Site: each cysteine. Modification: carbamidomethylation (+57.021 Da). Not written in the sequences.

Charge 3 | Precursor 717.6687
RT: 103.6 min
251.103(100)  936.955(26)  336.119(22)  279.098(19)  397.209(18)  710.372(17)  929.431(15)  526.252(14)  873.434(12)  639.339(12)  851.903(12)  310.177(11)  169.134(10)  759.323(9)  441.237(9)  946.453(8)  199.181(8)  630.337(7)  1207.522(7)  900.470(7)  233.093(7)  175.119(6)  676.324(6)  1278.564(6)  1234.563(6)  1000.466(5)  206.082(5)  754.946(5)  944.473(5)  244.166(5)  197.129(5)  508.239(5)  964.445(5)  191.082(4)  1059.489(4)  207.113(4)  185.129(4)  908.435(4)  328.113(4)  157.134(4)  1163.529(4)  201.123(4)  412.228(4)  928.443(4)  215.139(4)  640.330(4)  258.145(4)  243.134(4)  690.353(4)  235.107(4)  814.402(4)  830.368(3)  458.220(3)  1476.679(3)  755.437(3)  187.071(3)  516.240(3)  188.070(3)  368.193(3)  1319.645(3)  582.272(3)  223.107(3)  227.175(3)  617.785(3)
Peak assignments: y2 310.177 | y3 397.209 | y4 526.252 | y5 639.339 | y6 710.372 | y7 873.434 | y8 944.473 | y9 1059.489 | y14^2+ 851.903 | y15^2+ 908.435 | y16^2+ 936.955 | b2 279.098 | b3 336.119 | b8 964.445 | b10 1207.522 | b11 1278.564 | y4-18 508.239 | y16-17^2+ 928.443 | a2 251.103 | int(AI-28) 157.134 | int(AI) 185.129 | int(DA) 187.071 | int(IT-18) 197.129 | int(AY-28) 207.113 | int(IT) 215.139 | int(AY) 235.107 | int(IE) 243.134 | int(TREE) 516.240
Match: DYGITREEQDAYAIESYK (99%)
Chemical formula: C94H139N23O35
Calculated mass: 2149.9804 Da
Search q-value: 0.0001
Protein: Acetyl-CoA C-acetyltransferase (CELE_T02G5.7, Q22101)
Taxon: Caenorhabditis elegans
Observed mass: 2149.984 Da
Order not shown by the fragments: D1-Y2, T5-E8, Y17-K18

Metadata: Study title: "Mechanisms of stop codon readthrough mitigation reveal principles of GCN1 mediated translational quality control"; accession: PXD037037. Species in the dataset: Caenorhabditis elegans and Homo sapiens. Digested with trypsin. Mass spectrometer Q Exactive HF, fragmentation HCD.